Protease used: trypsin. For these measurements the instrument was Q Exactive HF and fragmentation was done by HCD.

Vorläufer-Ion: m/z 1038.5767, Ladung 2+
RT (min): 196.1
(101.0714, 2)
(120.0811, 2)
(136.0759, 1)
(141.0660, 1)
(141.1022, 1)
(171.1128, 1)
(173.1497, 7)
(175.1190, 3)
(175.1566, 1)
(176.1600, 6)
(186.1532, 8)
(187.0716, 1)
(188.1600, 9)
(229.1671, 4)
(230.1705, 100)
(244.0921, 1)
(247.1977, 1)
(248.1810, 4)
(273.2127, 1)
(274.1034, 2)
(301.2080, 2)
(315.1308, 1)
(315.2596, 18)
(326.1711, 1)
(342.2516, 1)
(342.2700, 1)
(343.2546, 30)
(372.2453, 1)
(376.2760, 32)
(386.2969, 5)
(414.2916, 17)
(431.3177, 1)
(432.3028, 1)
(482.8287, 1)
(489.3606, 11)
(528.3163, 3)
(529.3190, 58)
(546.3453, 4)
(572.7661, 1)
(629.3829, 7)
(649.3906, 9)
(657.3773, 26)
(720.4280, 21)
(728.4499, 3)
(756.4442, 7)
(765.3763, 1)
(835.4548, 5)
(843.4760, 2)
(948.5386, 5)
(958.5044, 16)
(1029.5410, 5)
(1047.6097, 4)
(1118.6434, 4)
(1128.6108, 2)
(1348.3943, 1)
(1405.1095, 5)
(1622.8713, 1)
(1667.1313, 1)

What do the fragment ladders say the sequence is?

Precursor neutral mass is 2075.139 Da (m/z 1038.5767, charge state 2+).

Starting from water plus a proton (19.018), the y series reads from the C-terminus:
y1 376.2760: +357.2582 = K(+229.16)
y2 489.3606: +113.0846 = L/I
y3 649.3906: +160.0300 = C(+57.02)
y4 720.4280: +71.0374 = A
y5 835.4548: +115.0268 = D
y6 948.5386: +113.0838 = L/I
y7 1047.6097: +99.0711 = V
y8 1118.6434: +71.0337 = A
Remaining mass between the last y ion and MH+: 957.50 = an unread stretch

Reading the b ions from the N-terminus, with a proton (1.007) as the start:
b1 343.2546: +342.2473 = L/I with the terminal +229.16
b2 414.2916: +71.0370 = A
b3 529.3190: +115.0274 = D
b4 657.3773: +128.0583 = Q
b5 756.4442: +99.0669 = V
b6 843.4760: +87.0318 = S
b7 958.5044: +115.0284 = D
b8 1029.5410: +71.0366 = A
b9 1128.6108: +99.0698 = V

So the match is (tmt)-LADQVSDAVLDAC(cam)LK(tmt), and its mass works out to 2075.134 Da. Caveat: nothing in these steps tells L from I.

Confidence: 99%
Peak identities: Q immonium (101.07); int. AV (171.11); int. AD (187.07); cleaved tag (230.17); int. DQ (244.09); int. SDA (274.10); int. ADQ (315.13); a1 (315.26); b1 (343.25); y1 (376.28); a2 (386.30); b2 (414.29); y2 (489.36); b3 (529.32); a4 (629.38); y3 (649.39); b4 (657.38); y4 (720.43); a5 (728.45); b5 (756.44); y5 (835.45); b6 (843.48); y6 (948.54); b7 (958.50); b8 (1029.54); y7 (1047.61); y8 (1118.64); b9 (1128.61)